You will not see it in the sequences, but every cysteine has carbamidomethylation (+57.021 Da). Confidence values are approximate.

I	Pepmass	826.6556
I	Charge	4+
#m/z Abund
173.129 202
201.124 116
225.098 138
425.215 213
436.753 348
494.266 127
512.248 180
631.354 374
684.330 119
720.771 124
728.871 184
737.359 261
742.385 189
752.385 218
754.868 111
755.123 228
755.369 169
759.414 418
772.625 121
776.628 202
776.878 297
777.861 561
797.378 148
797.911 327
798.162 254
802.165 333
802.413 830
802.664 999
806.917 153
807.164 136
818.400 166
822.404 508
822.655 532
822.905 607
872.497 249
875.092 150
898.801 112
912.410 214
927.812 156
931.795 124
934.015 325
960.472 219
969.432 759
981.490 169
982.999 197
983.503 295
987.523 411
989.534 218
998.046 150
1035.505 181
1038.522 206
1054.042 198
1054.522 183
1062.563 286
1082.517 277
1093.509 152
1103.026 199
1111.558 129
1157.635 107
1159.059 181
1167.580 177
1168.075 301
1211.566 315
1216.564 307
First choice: SLSHSGLDDGLEQGLNRS[+79.9663]LSGLDLQNQNKK
Confidence in the match: 60%
Also possible: SLSHSGLDDGLEQGLNRSLS[+79.9663]GLDLQNQNKK - 35%
Precursor neutral mass: 3302.593 Da
Ions assigned (first sequence): a2 173.129, b2 201.124, internal SH 225.098, b4 425.215, y7(2+) 436.753, y8(2+) 494.266, b5 512.248, y5 631.354, y6-17 742.385, y27(4+) 754.868, y27(4+) 13C 755.123, b15(2+) 755.369, y6 759.414, y28(4+) 776.628, y28(4+) 13C 776.878, b8 797.378, prec-98(4+) 802.165, prec-98(4+) 13C 802.413, prec-98(4+) 13C2 802.664, prec-17(4+) 822.404, prec-17(4+) 13C 822.655, prec-17(4+) 13C2 822.905, y7 872.497, b9 912.410, y17-98(2+) 934.015, y26(3+) 960.472, b10 969.432, b19-98(2+) 981.490, y17(2+) 982.999, y17(2+) 13C 983.503, y8 987.523, y18-98(2+) 998.046, y18-17(2+) 1038.522, a11 1054.522, y19-98(2+) 1062.563, b11 1082.517, b21-18(2+) 1093.509, y19(2+) 1111.558, y10 1157.635, b22(2+) 1159.059, b23-98(2+) 1167.580, b23-98(2+) 13C 1168.075, b12 1211.566, b23(2+) 1216.564

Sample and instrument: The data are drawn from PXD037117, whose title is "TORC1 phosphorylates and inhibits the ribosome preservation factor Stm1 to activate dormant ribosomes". The study covers Saccharomyces cerevisiae and Homo sapiens. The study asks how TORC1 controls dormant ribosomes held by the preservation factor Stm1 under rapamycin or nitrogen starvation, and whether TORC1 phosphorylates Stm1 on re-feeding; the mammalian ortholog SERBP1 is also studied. Sample conditions: extract: phosphopeptides (Fe(III)-IMAC enrichment). Measurements were performed with Orbitrap Fusion Lumos as the instrument.